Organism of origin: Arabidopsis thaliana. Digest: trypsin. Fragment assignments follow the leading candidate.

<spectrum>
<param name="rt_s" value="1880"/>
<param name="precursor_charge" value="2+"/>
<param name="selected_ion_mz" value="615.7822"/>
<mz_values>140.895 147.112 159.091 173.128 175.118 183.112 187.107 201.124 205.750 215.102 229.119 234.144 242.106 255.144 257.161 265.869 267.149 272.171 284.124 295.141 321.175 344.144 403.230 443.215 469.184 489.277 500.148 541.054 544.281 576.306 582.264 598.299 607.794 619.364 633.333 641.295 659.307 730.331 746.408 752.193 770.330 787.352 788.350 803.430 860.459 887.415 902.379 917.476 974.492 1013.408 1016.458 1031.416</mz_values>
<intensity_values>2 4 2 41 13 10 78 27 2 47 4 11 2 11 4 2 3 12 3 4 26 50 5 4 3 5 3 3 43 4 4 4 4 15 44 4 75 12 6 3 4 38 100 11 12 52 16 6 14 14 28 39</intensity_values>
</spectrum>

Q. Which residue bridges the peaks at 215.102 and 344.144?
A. The spacing of 129.042 matches glutamate (E), whose residue mass is 129.043.

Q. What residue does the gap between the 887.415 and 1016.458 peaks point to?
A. Observed difference: 129.043. Matching residue: glutamate (E). Residue mass: 129.043.

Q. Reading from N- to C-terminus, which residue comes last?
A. R = arginine.

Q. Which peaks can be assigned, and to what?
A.
- 175.118: y1 +R
- 272.171: y2 +P
- 544.281: y6
- 659.307: y7 +N(deam)
- 788.350: y8 +E
- 887.415: y9 +V
- 1016.458: y10 +E
- 215.102: b2 +DV
- 344.144: b3 +E
- 443.215: b4 +V
- 255.144: y2-NH3
- 641.295: y7-H2O
- 187.107: a2
- 201.124: VE-CO internal
- 229.119: VE internal

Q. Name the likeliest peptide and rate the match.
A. DVEVEN(deam)GGSAPR, 0.99

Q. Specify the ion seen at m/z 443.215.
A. m/z 443.215 is b4: the first 4 residues (DVEV), charge 1+.

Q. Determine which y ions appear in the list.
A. y1, y2, y6, y7, y8, y9 and y10.

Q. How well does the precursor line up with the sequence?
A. From the calculated m/z, 615.7835, an error of -2.1 ppm follows.

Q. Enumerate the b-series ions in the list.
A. b2, b3 and b4.